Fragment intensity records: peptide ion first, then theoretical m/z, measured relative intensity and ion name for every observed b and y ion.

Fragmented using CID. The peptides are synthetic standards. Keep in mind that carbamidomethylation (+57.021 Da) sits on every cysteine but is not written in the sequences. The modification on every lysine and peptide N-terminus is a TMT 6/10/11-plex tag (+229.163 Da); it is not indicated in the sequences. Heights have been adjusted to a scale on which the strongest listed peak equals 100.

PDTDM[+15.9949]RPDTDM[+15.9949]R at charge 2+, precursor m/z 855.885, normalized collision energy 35
322.154 42 y2
442.250 26 b2
538.229 35 y4
635.264 6 y10++
658.325 100 b4
695.311 3 b10++
750.309 6 y6
768.829 6 b11++
961.461 6 b6
1053.445 55 y8
1173.541 42 b8
1269.520 16 y10
1389.615 81 b10

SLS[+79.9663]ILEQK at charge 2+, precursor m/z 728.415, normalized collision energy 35
317.202 2 b1
376.276 16 y1
430.286 3 b2
504.334 5 y2
513.775 1 y6++
570.317 2 y7++
597.285 3 b3
633.377 100 y3
710.369 35 b4
746.461 6 y4
823.453 2 b5
859.545 5 y5
952.495 3 b6
1080.554 3 b7

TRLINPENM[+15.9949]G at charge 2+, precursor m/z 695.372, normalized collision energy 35
223.075 2 y2
331.218 2 b1
337.118 8 y3
414.269 10 b5++
462.795 8 b6++
466.160 3 y4
487.319 6 b2
527.316 58 b7++
530.266 10 y9++
563.213 58 y5
584.338 100 b8++
600.403 6 b3
657.856 62 b9++
677.256 50 y6
713.487 26 b4
827.530 96 b5
903.424 2 y8
924.583 2 b6
1053.625 31 b7
1059.525 3 y9
1167.668 14 b8

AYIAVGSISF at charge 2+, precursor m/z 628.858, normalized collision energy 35
253.118 53 y2
366.202 12 y3
464.271 18 b2
510.256 59 y5
577.355 18 b3
609.324 47 y6
648.392 59 b4
680.361 18 y7
747.460 88 b5
804.482 12 b6
891.514 47 b7
1004.598 100 b8

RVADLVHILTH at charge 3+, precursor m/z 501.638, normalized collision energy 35
156.077 15 y1
243.174 2 b2++
257.124 13 y2
310.679 4 y5++
336.206 31 b4++
370.208 15 y3
386.271 4 b1
392.748 4 b5++
416.756 9 y7++
442.282 13 b6++
474.269 13 y8++
483.293 52 y4
485.340 100 b2
510.811 33 b7++
559.322 4 y10++
567.353 56 b8++
620.352 4 y5
623.895 39 b9++
671.404 6 b4
674.419 43 b10++
832.504 6 y7
883.556 4 b6

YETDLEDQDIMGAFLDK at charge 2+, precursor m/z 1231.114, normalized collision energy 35
376.276 19 y1
393.234 3 b1
491.303 6 y2
522.276 9 b2
604.387 7 y3
623.324 5 b3
738.351 46 b4
751.455 12 y4
822.492 6 y5
851.435 10 b5
862.442 1 y13++
879.514 19 y6
919.956 11 y14++
970.480 2 y15++
980.477 20 b6
1010.554 25 y7
1035.001 1 y16++
1095.504 100 b7
1123.638 38 y8
1238.665 4 y9
1338.590 45 b9
1366.724 26 y10
1451.674 16 b10
1481.751 15 y11
1582.714 11 b11
1610.793 9 y12
1639.736 5 b12
1710.773 9 b13
1723.877 21 y13
1838.904 5 y14
1857.841 5 b14
1939.952 6 y15
1970.926 3 b15

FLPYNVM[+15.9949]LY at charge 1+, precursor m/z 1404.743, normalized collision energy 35
490.323 35 b2
587.375 4 b3
750.439 20 b4
864.482 62 b5
915.428 41 y7
963.550 100 b6
1028.512 20 y8
1110.586 44 b7
1223.670 79 b8

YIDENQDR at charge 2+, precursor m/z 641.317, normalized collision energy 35
266.627 1 y4++
290.146 2 y2
393.234 15 b1
418.204 1 y3
506.318 16 b2
532.247 25 y4
621.345 100 b3
661.290 69 y5
750.387 24 b4
776.317 14 y6
864.430 9 b5
889.401 16 y7
992.489 7 b6
1107.516 43 b7

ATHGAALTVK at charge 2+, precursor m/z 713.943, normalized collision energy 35
301.207 35 b1
334.190 6 b5++
369.708 5 b6++
376.276 100 y1
380.760 4 y5++
402.255 23 b2
416.279 2 y6++
426.250 7 b7++
444.789 2 y7++
475.344 37 y2
476.774 11 b8++
513.319 18 y8++
526.309 8 b9++
539.314 57 b3
563.843 24 y9++
576.392 58 y3
596.335 32 b4
667.372 75 b5
689.476 67 y4
738.410 34 b6
760.513 45 y5
831.550 29 y6
851.494 36 b7
888.572 79 y7
952.541 18 b8
1025.630 35 y8
1051.610 25 b9
1126.678 33 y9

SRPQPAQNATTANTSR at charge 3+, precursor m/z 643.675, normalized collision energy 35
237.155 3 b2++
262.151 6 y2
285.682 5 b3++
317.202 6 b1
325.167 1 y6++
349.711 17 b4++
363.199 9 y3
375.691 5 y7++
398.237 15 b5++
411.209 9 y8++
433.756 37 b6++
468.231 2 y9++
473.303 14 b2
477.242 19 y4
497.785 49 b7++
532.260 3 y10++
548.279 37 y5
554.807 93 b8++
567.779 4 y11++
570.356 14 b3
590.325 54 b9++
616.305 10 y12++
640.849 1 b10++
649.326 45 y6
680.334 5 y13++
691.373 32 b11++
698.415 21 b4
726.891 28 b12++
728.861 5 y14++
750.374 100 y7
783.913 91 b13++
795.467 4 b5
806.911 7 y15++
821.411 66 y8
834.437 13 b14++
866.505 21 b6
877.953 34 b15++
935.454 63 y9
994.563 12 b7
1063.513 24 y10
1108.606 5 b8
1134.550 7 y11
1179.643 4 b9
1231.603 17 y12
1280.691 3 b10
1456.714 5 y14

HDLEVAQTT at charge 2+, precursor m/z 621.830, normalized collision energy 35
221.113 4 y2
349.172 3 y3
362.695 2 b4++
367.229 1 b1
412.229 14 b5++
420.209 3 y4
447.748 15 b6++
482.256 2 b2
511.777 53 b7++
519.277 3 y5
562.301 100 b8++
595.340 7 b3
724.383 10 b4
823.451 26 b5
876.431 1 y8
894.488 24 b6
1022.547 21 b7

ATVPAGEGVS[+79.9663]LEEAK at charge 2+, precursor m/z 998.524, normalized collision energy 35
301.207 8 b1
376.276 36 y1
402.255 34 b2
447.313 25 y2
501.323 100 b3
571.289 4 y8++
576.355 24 y3
598.376 4 b4
635.810 5 y9++
664.321 3 y10++
669.413 19 b5
699.839 25 y11++
705.398 19 y4
726.435 12 b6
748.366 12 y12++
797.900 7 y13++
818.482 36 y5
848.424 8 y14++
855.477 48 b7
912.499 27 b8
985.480 7 y6
1011.567 17 b9
1084.549 5 y7
1141.570 18 y8
1178.566 5 b10
1270.613 4 y9
1291.650 2 b11
1327.634 11 y10
1398.672 68 y11
1420.692 9 b12
1495.724 51 y12
1549.735 5 b13
1594.793 4 y13
1620.772 11 b14
1695.840 3 y14